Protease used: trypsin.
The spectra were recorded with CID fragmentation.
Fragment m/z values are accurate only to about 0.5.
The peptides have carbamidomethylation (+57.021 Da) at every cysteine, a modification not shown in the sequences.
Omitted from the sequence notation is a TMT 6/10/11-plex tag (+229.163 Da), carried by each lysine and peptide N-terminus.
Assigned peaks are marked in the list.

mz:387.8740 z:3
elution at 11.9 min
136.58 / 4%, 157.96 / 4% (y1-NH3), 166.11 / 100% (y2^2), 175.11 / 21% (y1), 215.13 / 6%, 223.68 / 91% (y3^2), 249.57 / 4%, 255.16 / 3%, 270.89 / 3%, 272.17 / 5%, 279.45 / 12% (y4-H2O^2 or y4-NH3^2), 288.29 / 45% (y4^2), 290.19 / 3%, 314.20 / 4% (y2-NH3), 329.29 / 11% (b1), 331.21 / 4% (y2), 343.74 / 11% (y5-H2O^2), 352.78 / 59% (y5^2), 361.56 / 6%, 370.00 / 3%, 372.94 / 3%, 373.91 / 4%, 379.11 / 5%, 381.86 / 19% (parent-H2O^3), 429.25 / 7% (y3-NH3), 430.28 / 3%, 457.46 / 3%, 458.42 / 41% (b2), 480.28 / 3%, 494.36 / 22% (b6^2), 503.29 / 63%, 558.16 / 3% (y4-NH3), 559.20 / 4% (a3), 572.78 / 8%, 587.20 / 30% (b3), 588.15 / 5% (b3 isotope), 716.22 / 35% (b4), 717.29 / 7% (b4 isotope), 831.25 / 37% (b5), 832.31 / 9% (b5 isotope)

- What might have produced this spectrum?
  1. VEEEDRR (99%)

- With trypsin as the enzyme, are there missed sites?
  Number missed: 1, directly after R6.

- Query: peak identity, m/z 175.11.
  At m/z 175.11 the ion is y1, which denotes the last residue (R), charge 1+.

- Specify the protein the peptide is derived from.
  Band 4.1-like protein 3 (Epb41l3, Q9WV92), residues 505 to 511; the same sequence is also encoded elsewhere (other genes: 1).